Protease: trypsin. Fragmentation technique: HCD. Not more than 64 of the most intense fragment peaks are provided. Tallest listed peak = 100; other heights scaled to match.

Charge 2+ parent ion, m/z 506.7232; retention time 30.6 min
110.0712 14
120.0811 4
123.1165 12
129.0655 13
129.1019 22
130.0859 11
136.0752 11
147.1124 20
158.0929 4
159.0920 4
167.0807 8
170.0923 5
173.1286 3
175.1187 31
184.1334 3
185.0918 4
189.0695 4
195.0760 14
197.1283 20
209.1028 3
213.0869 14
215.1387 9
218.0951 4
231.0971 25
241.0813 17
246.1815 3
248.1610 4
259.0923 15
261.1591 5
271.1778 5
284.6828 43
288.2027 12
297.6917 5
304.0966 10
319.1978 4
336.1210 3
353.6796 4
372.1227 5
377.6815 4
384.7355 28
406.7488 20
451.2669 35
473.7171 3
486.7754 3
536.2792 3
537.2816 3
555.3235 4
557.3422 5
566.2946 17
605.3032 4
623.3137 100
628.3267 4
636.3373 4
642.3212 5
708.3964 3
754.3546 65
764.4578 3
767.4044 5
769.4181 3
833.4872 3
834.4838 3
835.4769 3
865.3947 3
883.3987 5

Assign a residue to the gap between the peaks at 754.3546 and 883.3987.
Taking the difference yields 129.0441, in agreement with glutamate (E), residue mass 129.0426.

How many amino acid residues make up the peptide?
The peptide has 8 residues.

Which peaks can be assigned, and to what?
175.12 y1, 288.20 y2, 451.27 y3, 566.29 y4, 623.31 y5, 754.35 y6, 377.68 y6++, 883.40 y7, 259.09 b2, 158.09 y1-NH3, 271.18 y2-NH3, 605.30 y5-H2O, 865.39 y7-H2O, 241.08 b2-H2O, 372.12 b3-H2O, 231.10 a2, 189.07 internal MG, 304.10 internal MGD, 336.12 internal GDY, 136.08 immonium Y

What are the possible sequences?
EEMGDYIR
Assignment confidence: 0.99

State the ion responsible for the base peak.
At m/z 623.3137 the ion is y5, which denotes the last 5 residues (GDYIR), charge 1+.

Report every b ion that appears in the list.
b2.